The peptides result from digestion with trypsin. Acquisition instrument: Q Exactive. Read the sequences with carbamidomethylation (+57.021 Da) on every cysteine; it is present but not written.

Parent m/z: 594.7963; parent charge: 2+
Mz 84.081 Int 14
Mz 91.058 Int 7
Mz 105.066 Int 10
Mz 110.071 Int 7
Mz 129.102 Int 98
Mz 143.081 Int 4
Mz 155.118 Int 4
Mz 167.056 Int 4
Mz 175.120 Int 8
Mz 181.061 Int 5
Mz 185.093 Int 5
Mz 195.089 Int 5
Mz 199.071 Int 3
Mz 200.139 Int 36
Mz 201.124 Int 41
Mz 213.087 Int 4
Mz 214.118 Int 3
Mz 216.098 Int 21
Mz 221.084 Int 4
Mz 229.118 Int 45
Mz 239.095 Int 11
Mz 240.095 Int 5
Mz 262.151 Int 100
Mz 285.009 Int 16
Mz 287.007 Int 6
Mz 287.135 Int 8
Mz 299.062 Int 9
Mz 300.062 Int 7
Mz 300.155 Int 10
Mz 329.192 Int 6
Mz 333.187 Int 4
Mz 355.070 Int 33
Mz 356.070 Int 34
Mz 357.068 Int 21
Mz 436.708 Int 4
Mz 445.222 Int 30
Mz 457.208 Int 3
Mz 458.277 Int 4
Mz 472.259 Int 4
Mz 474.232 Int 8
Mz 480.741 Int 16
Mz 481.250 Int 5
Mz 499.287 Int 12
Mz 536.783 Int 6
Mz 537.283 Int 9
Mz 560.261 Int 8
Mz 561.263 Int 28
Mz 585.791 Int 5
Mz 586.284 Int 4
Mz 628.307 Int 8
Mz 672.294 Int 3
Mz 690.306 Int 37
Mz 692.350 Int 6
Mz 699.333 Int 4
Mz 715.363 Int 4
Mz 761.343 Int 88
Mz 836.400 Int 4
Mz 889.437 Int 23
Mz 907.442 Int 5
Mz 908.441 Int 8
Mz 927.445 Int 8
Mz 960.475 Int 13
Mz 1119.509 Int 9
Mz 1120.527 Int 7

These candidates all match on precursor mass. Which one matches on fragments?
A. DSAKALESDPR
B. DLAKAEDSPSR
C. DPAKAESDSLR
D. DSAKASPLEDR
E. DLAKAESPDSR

Answer: E
Matched ions (b and y): 4 for A, 14 for B, 4 for C, 3 for D and 16 for E.

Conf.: 99%
Matched peaks: y1 = 175.120, y2 = 262.151, y4 = 474.232, y5 = 561.263, y6 = 690.306, y7 = 761.343, y8 = 889.437, y8²⁺ = 445.222, y9 = 960.475, y9²⁺ = 480.741, y10²⁺ = 537.283, b2 = 229.118, b3 = 300.155, b5 = 499.287, b7 = 715.363, b9 = 927.445, y4-NH3 = 457.208, y6-H2O = 672.294, y8-NH3²⁺ = 436.708, a2 = 201.124, precursor-H2O²⁺ = 585.791, precursor-NH3²⁺ = 586.284, int SP = 185.093, int AK = 200.139, int PD = 213.087, immonium K-NH3 = 84.081